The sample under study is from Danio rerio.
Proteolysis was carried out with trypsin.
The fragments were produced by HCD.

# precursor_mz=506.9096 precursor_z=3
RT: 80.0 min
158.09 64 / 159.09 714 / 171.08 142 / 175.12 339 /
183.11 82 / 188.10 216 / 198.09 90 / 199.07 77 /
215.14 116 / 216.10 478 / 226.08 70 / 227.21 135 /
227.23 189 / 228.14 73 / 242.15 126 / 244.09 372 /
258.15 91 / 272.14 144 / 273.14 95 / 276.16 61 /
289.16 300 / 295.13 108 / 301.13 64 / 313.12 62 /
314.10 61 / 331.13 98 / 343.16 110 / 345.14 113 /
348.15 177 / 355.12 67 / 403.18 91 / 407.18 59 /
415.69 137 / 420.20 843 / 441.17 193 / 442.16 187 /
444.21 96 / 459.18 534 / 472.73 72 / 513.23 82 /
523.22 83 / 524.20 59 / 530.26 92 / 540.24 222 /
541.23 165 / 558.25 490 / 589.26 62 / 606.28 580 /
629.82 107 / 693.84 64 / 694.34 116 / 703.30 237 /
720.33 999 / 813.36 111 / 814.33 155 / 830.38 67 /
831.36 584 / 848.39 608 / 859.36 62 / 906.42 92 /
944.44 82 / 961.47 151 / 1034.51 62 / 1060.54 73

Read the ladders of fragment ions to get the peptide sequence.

Converting the precursor at m/z 506.9096 (3+) to neutral mass gives 1517.707 Da.

The y ladder begins at 19.018 (water plus a proton) and is read from the C-terminus:
y1 175.12: +156.10 = R
y2 289.16: +114.04 = N
y3 420.20: +131.04 = M
y4 606.28: +186.08 = W
y5 720.33: +114.05 = N
y6 848.39: +128.06 = Q
y7 961.47: +113.08 = L/I
y8 1060.54: +99.07 = V
From the final y ion to the whole peptide (MH+): 458.17 = a gap (residues unknown)

Here is the b series, read from the N-terminus and starting from a proton (1.007):
b2 216.10: +215.09 = a gap that could be N + T, or Q + S
b3 331.13: +115.03 = D
b4 459.18: +128.05 = Q
b5 558.25: +99.07 = V

Partial sequence: [215.09]DQVLQNWMNR. Any L could be I.

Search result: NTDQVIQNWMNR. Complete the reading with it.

The gap of 215.09 is NT, calculated 215.091.
Whole peptide: calculated 1517.705 Da, measured 1517.707.

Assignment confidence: very high
Peaks accounted for:
720.33  y5
420.20  y3
159.09  W immonium
848.39  y6
831.36  y6-NH3
606.28  y4
459.18  b4
558.25  b5
216.10  b2
244.09  int DQ
175.12  y1
289.16  y2
703.30  y5-NH3
540.24  b5-H2O
188.10  a2
441.17  b4-H2O
442.16  b4-NH3
541.23  b5-NH3
961.47  y7
272.14  y2-NH3
242.15  int IQ
345.14  int TDQ
343.16  int DQV
295.13  y4-NH3 2+
331.13  b3
444.21  int TDQV
273.14  int NW-CO
530.26  a5
403.18  y3-NH3
198.09  b2-H2O
944.44  y7-NH3
199.07  b2-NH3
1060.54  y8
228.14  int QV
472.73  y7-NH3 2+
301.13  int NW
158.09  y1-NH3
589.26  y4-NH3
313.12  b3-H2O
314.10  b3-NH3